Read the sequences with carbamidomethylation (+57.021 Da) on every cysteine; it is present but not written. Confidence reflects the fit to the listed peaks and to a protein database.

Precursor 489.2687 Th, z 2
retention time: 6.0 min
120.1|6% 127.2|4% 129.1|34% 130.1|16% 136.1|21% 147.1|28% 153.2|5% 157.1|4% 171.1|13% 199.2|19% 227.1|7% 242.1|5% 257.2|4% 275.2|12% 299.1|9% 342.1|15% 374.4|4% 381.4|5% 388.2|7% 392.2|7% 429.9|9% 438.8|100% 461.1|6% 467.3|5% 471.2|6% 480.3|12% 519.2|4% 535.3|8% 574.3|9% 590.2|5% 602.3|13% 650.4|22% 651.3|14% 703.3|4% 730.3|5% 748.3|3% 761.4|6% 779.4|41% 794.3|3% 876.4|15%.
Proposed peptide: TPEDFLKK
Estimated confidence: secure, 99%
Modified residues: none; Monoisotopic mass: 976.5229 Da; Precursor error: -0.1 ppm; Matched intensity: 67%; Precursor neutral mass: 976.523 Da; Order taken from the database: none
Ion assignments: 147.1 y1, 275.2 y2, 388.2 y3, 535.3 y4, 650.4 y5, 779.4 y6, 876.4 y7, 438.8 y7++, 199.2 b2, 590.2 b5, 703.3 b6, 129.1 y1-H2O, 257.2 y2-H2O, 761.4 y6-H2O, 429.9 y7-H2O++, 171.1 a2, 480.3 p-H2O++, 120.1 imm. F

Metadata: Cell lysates digested, fractionated, analysed by LC-MS/MS on an Orbitrap Fusion Lumos. The digest was prepared with trypsin. Which instrument? Orbitrap Fusion Lumos. The fragment scans are low resolution (about ±0.5 m/z).